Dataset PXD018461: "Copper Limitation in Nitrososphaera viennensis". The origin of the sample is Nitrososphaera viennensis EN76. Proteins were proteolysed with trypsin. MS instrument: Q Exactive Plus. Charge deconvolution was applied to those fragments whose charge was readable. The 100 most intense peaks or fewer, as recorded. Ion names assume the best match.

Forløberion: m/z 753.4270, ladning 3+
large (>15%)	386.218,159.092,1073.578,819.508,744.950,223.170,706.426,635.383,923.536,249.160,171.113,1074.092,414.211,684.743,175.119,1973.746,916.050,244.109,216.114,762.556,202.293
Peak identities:
175.119,y1
635.383,y5
706.426,y6
819.508,y7
171.113,b2
414.211,b4
386.218,a4
159.092,immonium W
First choice: IGGWIEDVRDIGKLAFVTIR
Estimated confidence: high, 90%
Elemental formula: C104H168N28O28 | Matched intensity: 51% | Backbone bonds with an ion: 6 of 19 | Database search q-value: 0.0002 | Organism: Nitrososphaera viennensis | Residues the ladder does not order: I1-G2, G3-W4, I5-K13, F16-I19